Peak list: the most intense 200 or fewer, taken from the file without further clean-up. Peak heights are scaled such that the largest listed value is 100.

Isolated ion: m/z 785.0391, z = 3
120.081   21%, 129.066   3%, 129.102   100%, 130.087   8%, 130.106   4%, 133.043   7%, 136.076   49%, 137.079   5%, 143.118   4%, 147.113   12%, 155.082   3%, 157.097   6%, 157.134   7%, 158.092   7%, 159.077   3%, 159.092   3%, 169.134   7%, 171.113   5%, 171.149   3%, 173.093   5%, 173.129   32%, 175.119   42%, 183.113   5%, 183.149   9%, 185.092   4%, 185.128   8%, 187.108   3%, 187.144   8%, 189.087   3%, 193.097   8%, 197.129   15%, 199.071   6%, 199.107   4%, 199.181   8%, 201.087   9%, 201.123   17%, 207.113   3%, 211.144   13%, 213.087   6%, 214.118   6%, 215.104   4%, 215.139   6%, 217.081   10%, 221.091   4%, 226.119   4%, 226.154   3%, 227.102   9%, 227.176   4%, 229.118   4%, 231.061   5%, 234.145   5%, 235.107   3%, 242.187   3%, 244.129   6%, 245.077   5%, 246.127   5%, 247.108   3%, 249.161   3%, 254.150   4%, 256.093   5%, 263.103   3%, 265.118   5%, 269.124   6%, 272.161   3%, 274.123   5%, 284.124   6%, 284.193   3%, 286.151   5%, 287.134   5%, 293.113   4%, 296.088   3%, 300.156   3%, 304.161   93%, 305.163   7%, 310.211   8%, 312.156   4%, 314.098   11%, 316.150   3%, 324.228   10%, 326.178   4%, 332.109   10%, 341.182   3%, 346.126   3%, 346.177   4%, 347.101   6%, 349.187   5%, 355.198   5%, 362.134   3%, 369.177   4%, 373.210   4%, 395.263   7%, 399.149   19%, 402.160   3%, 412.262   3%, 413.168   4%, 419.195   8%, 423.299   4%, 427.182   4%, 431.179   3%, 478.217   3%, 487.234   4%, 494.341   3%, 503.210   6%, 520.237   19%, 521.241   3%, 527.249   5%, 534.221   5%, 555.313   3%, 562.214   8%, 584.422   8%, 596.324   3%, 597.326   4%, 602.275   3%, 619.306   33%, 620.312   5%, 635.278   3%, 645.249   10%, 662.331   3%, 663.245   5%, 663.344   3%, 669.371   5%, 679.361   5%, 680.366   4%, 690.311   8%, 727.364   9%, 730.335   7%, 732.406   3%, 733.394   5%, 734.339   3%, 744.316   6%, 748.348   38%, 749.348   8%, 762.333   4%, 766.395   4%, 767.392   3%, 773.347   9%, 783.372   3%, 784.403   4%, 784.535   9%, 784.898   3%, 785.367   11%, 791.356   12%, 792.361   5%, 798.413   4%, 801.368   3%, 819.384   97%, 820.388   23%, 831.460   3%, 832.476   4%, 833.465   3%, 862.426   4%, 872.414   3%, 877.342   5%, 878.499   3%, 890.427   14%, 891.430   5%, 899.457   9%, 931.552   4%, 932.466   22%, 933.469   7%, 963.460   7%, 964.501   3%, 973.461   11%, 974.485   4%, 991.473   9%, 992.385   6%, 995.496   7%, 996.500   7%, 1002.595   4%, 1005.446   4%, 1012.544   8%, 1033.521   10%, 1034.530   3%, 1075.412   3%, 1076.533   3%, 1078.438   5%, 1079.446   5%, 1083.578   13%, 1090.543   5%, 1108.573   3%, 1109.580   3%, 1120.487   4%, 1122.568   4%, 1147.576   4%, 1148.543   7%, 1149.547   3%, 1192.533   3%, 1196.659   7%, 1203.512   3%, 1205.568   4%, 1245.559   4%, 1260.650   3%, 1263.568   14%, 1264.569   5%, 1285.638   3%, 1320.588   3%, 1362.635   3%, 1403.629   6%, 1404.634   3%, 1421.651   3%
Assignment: SIKPEGDYTVDDTIAEVTDER - 0.99
Elemental formula: C99H157N25O41
Calculated monoisotopic mass: 2352.0969 Da
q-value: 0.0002
Protein match: V-type ATP synthase alpha chain (atpA, Q73M28)
Residues: 165-185
Peak identities: y1 +R = 175.119; y2 +E = 304.161; y4 +TD = 520.237; y5 +V = 619.306; y6 +E = 748.348; y7 +A = 819.384; y8 +I = 932.466; y9 +T = 1033.521; y10 +D = 1148.543; y11 +D = 1263.568; y12 +V = 1362.635; b2 +SI = 201.123; b5 +KPE = 555.313; b7 +GD = 727.364; b8 +Y = 890.427; b9 +T = 991.473; b10 +V = 1090.543; b11 +D = 1205.568; b12 +D = 1320.588; b13 +T = 1421.651; y1-17 = 158.092; y2-18 = 286.151; y2-17 = 287.134; y3-17 = 402.160; y4-17 = 503.210; y5-17 = 602.275; y6-18 = 730.335; y7-18 = 801.368; y11-18 = 1245.559; b2-18 = 183.113; b8-18 = 872.414; b9-18 = 973.461; b9-18(2+) = 487.234; b13-18 = 1403.629; a2 = 173.129; a8 = 862.426; internal-IA-28 = 157.134; internal-AE-28 = 173.093; internal-IA = 185.128; internal-VD-28 = 187.108; internal-TI-28 = 187.144; internal-DT-28 = 189.087; internal-TI-18 = 197.129; internal-DT-18 = 199.071; internal-PE-28 = 199.107; internal-AE = 201.087; internal-VD = 215.104; internal-TI = 215.139; internal-DT = 217.081; internal-KP = 226.154; internal-PE = 227.102; internal-EV = 229.118; internal-DD = 231.061; internal-IK = 242.187; internal-DE = 245.077; internal-YT-18 = 247.108; internal-YT = 265.118; internal-PEG = 284.124; internal-AEV = 300.156; internal-DDT-18 = 314.098; internal-TVD = 316.150; internal-DDT = 332.109; internal-TDE = 346.126; internal-KPE = 355.198; internal-PEGD = 399.149; internal-TVDD = 431.179; internal-PEGDY = 562.214; immonium Y = 136.076; immonium Y iso1 = 137.079; y2 iso1 = 305.163; y4 iso1 = 521.241; y5 iso1 = 620.312; y6 iso1 = 749.348; y7 iso1 = 820.388; b8 iso1 = 891.430; y8 iso1 = 933.469; y9 iso1 = 1034.530; y10 iso1 = 1149.547; y11 iso1 = 1264.569; b13-18 iso1 = 1404.634

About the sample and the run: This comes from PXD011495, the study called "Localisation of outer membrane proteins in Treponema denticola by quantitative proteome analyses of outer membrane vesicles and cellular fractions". The biological source of the sample is Treponema denticola ATCC 35405. Recorded for this sample: strain: ATCC 35405. The protein sample was treated with trypsin for digestion. The measurements were made on Q Exactive.